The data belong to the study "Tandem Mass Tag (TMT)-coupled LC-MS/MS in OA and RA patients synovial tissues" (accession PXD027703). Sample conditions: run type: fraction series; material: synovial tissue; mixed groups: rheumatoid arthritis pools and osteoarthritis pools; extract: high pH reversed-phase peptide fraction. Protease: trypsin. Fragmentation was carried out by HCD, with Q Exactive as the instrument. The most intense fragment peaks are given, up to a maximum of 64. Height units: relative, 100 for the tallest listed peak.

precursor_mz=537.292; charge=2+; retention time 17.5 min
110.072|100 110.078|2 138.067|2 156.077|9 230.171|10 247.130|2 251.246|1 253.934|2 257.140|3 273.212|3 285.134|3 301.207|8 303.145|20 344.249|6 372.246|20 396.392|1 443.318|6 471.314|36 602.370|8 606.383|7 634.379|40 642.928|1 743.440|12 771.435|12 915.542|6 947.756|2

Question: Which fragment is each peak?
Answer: 110.072 -> immonium H, 634.379 -> b4, 471.314 -> b3, 303.145 -> y2, 372.246 -> b2, 771.435 -> b5, 743.440 -> a5, 230.171 -> tag ion, 301.207 -> b1, 606.383 -> a4, 443.318 -> a3, 344.249 -> a2, 285.134 -> y2-H2O, 273.212 -> a1

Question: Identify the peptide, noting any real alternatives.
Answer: (tmt)-AAVYHHF, fairly confident, 95%

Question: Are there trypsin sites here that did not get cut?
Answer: No, none.

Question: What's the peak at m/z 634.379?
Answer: The peak at m/z 634.379 belongs to b4, i.e. the first 4 residues (AAVY), charge 1+.